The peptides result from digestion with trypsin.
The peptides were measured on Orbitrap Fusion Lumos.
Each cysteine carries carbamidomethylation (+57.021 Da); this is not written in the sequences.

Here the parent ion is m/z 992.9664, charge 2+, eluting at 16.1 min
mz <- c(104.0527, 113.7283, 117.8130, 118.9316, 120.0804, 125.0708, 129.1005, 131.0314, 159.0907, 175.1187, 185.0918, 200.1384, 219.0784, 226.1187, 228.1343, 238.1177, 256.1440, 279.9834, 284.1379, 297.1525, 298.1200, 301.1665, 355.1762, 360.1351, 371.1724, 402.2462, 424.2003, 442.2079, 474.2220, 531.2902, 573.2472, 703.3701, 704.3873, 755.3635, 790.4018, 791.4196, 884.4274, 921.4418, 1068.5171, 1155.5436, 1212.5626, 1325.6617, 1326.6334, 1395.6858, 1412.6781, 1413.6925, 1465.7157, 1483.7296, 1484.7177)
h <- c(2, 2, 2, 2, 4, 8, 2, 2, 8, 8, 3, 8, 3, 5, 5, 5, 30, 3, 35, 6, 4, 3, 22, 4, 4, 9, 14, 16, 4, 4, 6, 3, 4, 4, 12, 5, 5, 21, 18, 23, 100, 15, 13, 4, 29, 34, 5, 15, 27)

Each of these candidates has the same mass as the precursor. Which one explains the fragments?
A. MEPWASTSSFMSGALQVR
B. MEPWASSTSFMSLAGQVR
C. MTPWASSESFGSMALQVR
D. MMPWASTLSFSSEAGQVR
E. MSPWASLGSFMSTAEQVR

Choice E (MSPWASLGSFMSTAEQVR).

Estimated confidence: secure, 99%
Identified fragments: 104.0527 (imm(M)) | 120.0804 (imm(F)) | 159.0907 (imm(W)) | 175.1187 (y1) | 185.0918 (int SP) | 200.1384 (int QV-28) | 219.0784 (b2) | 228.1343 (int QV) | 256.1440 (int PW-28) | 284.1379 (int PW) | 298.1200 (b3-18) | 355.1762 (int PWA) | 371.1724 (int SPW) | 402.2462 (y3) | 442.2079 (int SPWA) | 531.2902 (y4) | 573.2472 (b5) | 703.3701 (y6) | 790.4018 (y7) | 921.4418 (y8) | 1068.5171 (y9) | 1155.5436 (y10) | 1212.5626 (y11) | 1325.6617 (y12) | 1412.6781 (y13) | 1413.6925 (y13 isotope) | 1465.7157 (y14-18) | 1483.7296 (y14)